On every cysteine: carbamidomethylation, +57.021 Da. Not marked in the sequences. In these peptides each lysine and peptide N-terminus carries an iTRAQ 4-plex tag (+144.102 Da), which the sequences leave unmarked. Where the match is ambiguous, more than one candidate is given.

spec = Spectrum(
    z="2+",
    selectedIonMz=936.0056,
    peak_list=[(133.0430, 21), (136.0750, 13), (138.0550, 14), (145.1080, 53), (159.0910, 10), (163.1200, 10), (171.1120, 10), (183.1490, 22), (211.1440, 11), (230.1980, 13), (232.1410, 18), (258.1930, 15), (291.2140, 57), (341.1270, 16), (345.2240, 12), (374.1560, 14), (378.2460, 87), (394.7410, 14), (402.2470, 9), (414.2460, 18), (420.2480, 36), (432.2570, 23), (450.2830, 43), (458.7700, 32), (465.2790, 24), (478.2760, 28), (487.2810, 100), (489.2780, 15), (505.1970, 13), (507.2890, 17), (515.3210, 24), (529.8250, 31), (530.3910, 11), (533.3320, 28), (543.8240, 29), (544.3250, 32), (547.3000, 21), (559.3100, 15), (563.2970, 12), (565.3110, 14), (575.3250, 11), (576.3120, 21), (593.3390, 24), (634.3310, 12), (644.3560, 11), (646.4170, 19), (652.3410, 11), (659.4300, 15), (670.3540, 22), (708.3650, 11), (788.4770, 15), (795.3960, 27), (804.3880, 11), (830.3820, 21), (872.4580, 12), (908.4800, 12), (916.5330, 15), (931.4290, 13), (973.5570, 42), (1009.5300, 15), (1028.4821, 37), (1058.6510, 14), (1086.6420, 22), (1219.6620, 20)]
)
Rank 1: IGYSSPLTLSDQSSK (confidence 99%)
Formula: C76[13C]6H135N19[15N]2O28; Error: +2.1 ppm; Protein: Long-chain-fatty-acid--CoA ligase 4 (Acsl4, Q9QUJ7); Organism: Mus musculus; Order not shown by the fragments: G2-Y3, P6-L7
Labelled peaks: imm Y = 136.0750, cleaved tag = 145.1080, a_1+ = 230.1980, b_1+ = 258.1930, y_1+ = 291.2140, y_2+ = 378.2460, a_3+ = 450.2830, y_3+ = 465.2790, b_3+ = 478.2760, b_4-H2O+ = 547.3000, b_4+ = 565.3110, y_4-H2O+ = 575.3250, y_4-NH3+ = 576.3120, y_4+ = 593.3390, b_5-H2O+ = 634.3310, b_5+ = 652.3410, y_5+ = 708.3650, y_6+ = 795.3960, y_7+ = 908.4800, y_8+ = 1009.5300, y_10+ = 1219.6620

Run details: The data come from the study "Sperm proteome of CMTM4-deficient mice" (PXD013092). Organism of origin: Mus musculus. Experimental condition: material: sperm; itraq mix: Cmtm4 knockout and wild type. Digestion enzyme: trypsin. Instrument used: Q Exactive.